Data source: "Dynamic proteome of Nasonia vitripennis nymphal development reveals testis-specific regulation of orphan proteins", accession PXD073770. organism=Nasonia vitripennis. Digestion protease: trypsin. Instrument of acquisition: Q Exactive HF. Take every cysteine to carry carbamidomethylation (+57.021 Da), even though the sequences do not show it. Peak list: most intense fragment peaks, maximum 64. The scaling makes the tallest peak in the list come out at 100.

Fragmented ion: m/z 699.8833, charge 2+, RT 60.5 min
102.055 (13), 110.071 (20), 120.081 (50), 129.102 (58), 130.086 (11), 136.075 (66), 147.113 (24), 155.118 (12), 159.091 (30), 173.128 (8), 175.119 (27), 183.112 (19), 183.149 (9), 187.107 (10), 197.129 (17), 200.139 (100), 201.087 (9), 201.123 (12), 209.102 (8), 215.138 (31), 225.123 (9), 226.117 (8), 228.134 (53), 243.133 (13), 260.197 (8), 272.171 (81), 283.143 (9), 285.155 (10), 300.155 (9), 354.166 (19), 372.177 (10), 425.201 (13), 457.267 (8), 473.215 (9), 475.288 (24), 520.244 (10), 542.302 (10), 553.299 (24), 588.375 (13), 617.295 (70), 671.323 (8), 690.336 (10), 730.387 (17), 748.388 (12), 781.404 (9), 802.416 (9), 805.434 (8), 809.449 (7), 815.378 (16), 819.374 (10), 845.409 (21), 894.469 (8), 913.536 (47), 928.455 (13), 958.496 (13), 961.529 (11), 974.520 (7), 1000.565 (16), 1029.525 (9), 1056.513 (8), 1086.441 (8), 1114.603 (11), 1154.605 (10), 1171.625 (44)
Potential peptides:
1. NLGNSPDIISQIK: 0.99
PTMs: none; Molecular formula: C60H103N17O21; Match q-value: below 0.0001; Precursor neutral mass: 1397.752 Da; Stretches of unproven order: N1-L2, P6-I8, S10-Q11
Marked peaks:
- 200.139: a2
- 129.102: y1-18
- 228.134: b2
- 913.536: y8
- 1171.625: y11
- 147.113: y1
- 475.288: y4
- 1000.565: y9
- 588.375: y5
- 1114.603: y10
- 130.086: y1-17
- 285.155: b3
- 1154.605: y11-17
- 260.197: y2
- 457.267: y8^2
Apparently also in the isolation window: EIEALDLPPM[Oxidation]EK/2 at m/z 700.85, with b2 243.133, b3 372.177, y4 520.244, y5 617.295, b6 671.323, y7 845.409, y8 958.496, y9 1029.525